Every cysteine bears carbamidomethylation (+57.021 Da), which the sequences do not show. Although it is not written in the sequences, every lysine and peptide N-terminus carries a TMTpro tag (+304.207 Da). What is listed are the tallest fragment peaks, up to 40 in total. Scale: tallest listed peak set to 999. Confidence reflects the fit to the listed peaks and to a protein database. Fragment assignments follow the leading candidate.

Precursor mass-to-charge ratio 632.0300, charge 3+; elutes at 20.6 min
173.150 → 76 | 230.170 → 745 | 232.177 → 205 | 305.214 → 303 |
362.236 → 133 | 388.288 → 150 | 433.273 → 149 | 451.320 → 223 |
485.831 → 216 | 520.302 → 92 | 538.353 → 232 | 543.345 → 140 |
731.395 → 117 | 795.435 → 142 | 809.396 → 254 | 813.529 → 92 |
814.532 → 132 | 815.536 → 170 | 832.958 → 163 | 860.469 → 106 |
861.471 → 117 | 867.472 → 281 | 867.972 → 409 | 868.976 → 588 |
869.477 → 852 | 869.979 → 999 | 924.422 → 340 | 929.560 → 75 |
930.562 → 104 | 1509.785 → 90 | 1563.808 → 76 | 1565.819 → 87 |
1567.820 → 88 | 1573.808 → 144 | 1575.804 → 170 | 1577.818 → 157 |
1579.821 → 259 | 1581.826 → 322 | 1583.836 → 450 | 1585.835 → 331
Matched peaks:
305.214 whole tag
362.236 b1
433.273 b2
451.320 y1
485.831 y3++
520.302 b3
538.353 y2
543.345 y4++
809.396 b6
924.422 b7
Likeliest peptide: GASSSDDKSK 0.99
Chemical formula: C61[13C]21H139N15[15N]6O28 | Mass error: +3.0 ppm | Backbone bonds with an ion: 7 of 9 | Protein: Mitochondrial import receptor subunit TOM7-1 (TOM7-1, Q9ASY8) | Measured neutral mass: 1893.068 Da | Order not fixed by the main ion series: S4-D6

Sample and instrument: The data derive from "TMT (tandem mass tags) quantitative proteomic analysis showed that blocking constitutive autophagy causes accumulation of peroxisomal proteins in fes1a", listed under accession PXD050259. Material from Arabidopsis thaliana was analysed. Conditions of this sample: material: seedlings; medium: MS solid medium. Digestion was done with trypsin. Instrument and fragmentation method: Q Exactive HF, HCD.